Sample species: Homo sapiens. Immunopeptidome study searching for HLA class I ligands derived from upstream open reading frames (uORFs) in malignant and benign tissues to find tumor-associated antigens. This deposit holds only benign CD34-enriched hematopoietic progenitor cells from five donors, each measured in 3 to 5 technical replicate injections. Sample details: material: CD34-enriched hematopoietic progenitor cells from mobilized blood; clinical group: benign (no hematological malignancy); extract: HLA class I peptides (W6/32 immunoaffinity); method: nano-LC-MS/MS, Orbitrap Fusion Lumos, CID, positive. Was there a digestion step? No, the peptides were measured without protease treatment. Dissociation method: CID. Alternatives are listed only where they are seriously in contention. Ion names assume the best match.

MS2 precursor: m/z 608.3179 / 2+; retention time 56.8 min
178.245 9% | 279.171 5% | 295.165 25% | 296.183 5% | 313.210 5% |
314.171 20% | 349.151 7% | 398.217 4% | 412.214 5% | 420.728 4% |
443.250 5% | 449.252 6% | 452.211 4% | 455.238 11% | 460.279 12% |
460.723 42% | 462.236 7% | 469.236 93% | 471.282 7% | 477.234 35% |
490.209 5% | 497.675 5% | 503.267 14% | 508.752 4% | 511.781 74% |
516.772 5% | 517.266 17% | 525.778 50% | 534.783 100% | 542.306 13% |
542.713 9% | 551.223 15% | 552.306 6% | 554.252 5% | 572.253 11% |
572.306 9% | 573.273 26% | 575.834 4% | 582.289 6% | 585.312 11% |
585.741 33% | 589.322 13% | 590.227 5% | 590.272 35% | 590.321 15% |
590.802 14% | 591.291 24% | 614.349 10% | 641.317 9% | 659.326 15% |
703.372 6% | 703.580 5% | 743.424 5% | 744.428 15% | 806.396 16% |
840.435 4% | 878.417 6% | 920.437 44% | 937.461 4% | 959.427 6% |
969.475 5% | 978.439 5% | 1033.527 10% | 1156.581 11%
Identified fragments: 279.171 y2 +LF; 313.210 b2 +RR; 460.279 b3 +F; 589.322 b4 +E; 295.165 b4++; 412.214 b6++ +SF; 937.461 b7 +N; 469.236 b7++; 525.778 b8++ +L; 296.183 b2-NH3; 443.250 b3-NH3; 659.326 b5-NH3; 806.396 b6-NH3; 920.437 b7-NH3; 460.723 b7-NH3++; 1033.527 b8-NH3; 516.772 b8-H2O++; 517.266 b8-NH3++; 349.151 int. SFN; 462.236 int. SFNL
Proposed peptides:
* RRFESFNLF (99%)
Modifications: none
Elemental formula: C57H82N16O14
Mass error: +1.3 ppm
Intensity explained: 38%
Bond coverage: 6 of 8
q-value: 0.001
From protein: Calmodulin-lysine N-methyltransferase (CAMKMT, Q7Z624)
Taxon: Homo sapiens
Observed mass: 1214.621 Da